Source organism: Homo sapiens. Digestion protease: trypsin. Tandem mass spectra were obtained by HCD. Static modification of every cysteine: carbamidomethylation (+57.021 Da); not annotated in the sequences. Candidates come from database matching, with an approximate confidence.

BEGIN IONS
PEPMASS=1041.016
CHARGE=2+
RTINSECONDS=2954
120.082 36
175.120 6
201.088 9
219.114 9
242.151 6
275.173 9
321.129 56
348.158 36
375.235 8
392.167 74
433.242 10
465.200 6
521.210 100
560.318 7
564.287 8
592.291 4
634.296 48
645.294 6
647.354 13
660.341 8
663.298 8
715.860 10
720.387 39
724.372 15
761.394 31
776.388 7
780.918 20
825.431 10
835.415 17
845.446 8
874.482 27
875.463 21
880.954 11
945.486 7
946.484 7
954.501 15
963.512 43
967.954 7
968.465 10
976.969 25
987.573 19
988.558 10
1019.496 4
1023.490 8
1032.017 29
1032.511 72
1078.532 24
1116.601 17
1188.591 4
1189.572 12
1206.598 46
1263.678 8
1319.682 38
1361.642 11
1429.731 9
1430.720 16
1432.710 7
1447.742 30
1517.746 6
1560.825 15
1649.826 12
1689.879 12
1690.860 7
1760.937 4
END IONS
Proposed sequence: [Acetyl]-MFAEIQIQDKDRMGTAGK 99%
Molecular formula: C88H145N25O29S2
Monoisotopic mass: 2080.0081 Da
Matched intensity: 76%
Cleavages seen: 15 of 17
Protein: All-trans-retinol dehydrogenase [NAD(+)] ADH7 (ADH7, P40394)
Fragment annotation:
275.173,y3
433.242,y5
564.287,y6
720.387,y7
835.415,y8
963.512,y9
1078.532,y10
1206.598,y11
1319.682,y12
660.341,y12²⁺
1447.742,y13
724.372,y13²⁺
1560.825,y14
780.918,y14²⁺
1689.879,y15
845.446,y15²⁺
880.954,y16²⁺
954.501,y17²⁺
321.129,b2
392.167,b3
521.210,b4
634.296,b5
1361.642,b11
1517.746,b12
967.954,b17²⁺
946.484,y9-NH3
1188.591,y11-H2O
1189.572,y11-NH3
1429.731,y13-H2O
1430.720,y13-NH3
715.860,y13-NH3²⁺
1032.017,precursor-H2O²⁺
1032.511,precursor-NH3²⁺
201.088,int(AE)
219.114,int(FA)
242.151,int(IQ)
348.158,int(FAE)
120.082,immonium F